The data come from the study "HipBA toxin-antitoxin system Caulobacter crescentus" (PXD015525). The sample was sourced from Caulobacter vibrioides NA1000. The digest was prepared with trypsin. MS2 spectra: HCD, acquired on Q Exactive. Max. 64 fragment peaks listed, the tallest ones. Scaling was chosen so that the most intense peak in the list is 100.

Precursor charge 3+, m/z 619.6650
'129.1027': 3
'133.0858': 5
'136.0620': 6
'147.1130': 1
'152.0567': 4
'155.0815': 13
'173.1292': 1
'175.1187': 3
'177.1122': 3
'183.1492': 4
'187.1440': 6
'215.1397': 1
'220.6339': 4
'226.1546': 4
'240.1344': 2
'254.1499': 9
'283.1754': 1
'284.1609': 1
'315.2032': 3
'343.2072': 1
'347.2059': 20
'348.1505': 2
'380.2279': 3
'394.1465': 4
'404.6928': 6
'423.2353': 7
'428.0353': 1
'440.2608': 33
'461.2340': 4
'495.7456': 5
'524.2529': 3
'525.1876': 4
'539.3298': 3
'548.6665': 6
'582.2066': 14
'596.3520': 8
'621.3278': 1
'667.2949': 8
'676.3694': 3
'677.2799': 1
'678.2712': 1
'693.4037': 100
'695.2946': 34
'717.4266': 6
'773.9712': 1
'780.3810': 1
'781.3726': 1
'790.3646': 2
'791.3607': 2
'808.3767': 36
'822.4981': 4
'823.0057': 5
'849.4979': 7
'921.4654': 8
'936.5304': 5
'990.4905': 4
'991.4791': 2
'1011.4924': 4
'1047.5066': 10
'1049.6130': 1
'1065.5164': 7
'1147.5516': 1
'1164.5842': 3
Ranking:
1. (fo)-HNGGMGLLLSGVPGVPPAR (confidence 0.70)
Peak annotations: y7 693.4037, b8 808.3767, b7 695.2946, y4 440.2608, y7(2+) 347.2059, b6 582.2066, internal PG 155.0815, b11-H2O 1047.5066, internal GVP 254.1499, y6 596.3520, a7 667.2949, b9 921.4654, y9 849.4979, b11 1065.5164, y4-NH3 423.2353, b8(2+) 404.6928, y10 936.5304, b10-H2O(2+) 495.7456, b10-H2O 990.4905, y4(2+) 220.6339, b9(2+) 461.2340, b4 394.1465, b5 525.1876, y1 175.1187, y5 539.3298, b12 1164.5842, b11-H2O(2+) 524.2529, b8-H2O 790.3646, b7(2+) 348.1505, b7-H2O 677.2799, y11 1049.6130, b7-NH3 678.2712, a8 780.3810, y3 343.2072, b12-NH3 1147.5516